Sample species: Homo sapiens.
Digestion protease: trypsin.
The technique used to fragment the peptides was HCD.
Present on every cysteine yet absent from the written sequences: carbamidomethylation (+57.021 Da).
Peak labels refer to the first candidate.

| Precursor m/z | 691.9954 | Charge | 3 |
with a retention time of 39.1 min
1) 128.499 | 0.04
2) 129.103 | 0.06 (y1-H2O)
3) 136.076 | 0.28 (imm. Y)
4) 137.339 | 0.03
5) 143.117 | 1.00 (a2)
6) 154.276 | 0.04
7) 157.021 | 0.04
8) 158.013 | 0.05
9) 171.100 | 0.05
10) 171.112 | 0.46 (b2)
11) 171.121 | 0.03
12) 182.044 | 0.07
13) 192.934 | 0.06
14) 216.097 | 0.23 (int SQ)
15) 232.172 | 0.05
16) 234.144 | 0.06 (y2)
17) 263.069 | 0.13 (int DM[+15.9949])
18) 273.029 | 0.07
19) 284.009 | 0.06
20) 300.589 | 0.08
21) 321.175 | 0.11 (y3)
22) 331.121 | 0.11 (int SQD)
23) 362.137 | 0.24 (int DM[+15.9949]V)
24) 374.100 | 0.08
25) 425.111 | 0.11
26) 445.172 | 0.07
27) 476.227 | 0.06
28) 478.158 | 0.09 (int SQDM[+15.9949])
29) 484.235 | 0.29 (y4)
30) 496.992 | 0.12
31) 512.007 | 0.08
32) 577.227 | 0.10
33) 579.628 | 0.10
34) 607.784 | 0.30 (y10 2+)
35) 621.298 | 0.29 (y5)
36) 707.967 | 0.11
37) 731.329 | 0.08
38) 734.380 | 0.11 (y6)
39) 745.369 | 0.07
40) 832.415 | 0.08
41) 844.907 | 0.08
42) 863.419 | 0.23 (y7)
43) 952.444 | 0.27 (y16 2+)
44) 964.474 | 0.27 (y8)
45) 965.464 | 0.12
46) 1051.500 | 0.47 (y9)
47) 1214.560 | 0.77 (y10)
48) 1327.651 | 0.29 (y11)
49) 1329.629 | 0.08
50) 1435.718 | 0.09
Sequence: AVSQDM[+15.9949]VIYSTEIHYSSK [0.99]
Formula: C90H140N22O32S; Calculated monoisotopic mass: 2072.9725 Da; Error: -3.9 ppm; Share of listed intensity explained: 74%; Cleavages seen: 11 of 17; Protein match: Placenta-specific protein 1 (PLAC1, Q9HBJ0); Residues: 86-103; Order taken from the database: A1-V2, S3-V7, S17-K18